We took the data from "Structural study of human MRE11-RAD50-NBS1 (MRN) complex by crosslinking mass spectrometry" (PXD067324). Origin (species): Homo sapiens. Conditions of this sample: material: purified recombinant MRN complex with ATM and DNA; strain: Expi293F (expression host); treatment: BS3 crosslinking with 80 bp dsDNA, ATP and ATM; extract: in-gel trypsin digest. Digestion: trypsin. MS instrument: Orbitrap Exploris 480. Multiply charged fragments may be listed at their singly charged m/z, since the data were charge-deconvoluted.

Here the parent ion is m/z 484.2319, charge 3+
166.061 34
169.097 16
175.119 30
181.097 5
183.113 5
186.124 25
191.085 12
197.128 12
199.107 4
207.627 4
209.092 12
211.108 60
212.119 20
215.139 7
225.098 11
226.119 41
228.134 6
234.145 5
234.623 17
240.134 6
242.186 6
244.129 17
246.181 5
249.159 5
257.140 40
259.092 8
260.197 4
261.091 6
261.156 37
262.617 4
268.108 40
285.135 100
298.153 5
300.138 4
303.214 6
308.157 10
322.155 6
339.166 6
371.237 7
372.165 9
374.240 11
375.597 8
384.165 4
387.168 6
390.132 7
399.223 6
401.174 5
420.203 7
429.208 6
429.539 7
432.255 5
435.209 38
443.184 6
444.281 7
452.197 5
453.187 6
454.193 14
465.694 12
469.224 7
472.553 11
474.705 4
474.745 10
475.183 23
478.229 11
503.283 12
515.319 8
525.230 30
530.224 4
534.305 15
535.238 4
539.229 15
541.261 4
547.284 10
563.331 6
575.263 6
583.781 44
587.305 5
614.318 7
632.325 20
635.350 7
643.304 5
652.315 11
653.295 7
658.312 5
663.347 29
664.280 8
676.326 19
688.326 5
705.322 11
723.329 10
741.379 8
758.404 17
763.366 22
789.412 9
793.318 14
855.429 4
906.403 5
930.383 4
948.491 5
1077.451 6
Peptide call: FHSMK(+57.02)MEEINK
Confidence: 0.85
Close rivals: none of these 0.15
Modifications: carbamidomethylation on K5; Molecular formula: C62H99N17O19S2; Calculated mass: 1449.6745 Da; Precursor mass error: -0.4 ppm; Explained intensity: 35%; Bond coverage: 9 of 10; Protein: DNA repair protein RAD50 (RAD50, Q92878); Measured neutral mass: 1449.674 Da
Matched peaks: 261.156: y2, 374.240: y3, 503.283: y4, 632.325: y5, 763.366: y6, 474.745: y7++, 583.781: y9++, 652.315: y10++, 435.209: y10+++, 285.135: b2, 372.165: b3, 688.326: b5, 474.705: b7++, 1077.451: b8, 539.229: b8++, 244.129: y2-NH3, 614.318: y5-H2O, 575.263: y9-NH3++, 643.304: y10-H2O++, 530.224: b8-H2O++, 257.140: a2, 478.229: precursor-H2O+++, 390.132: internal-MEE, 535.238: internal-SMK(+57.02)M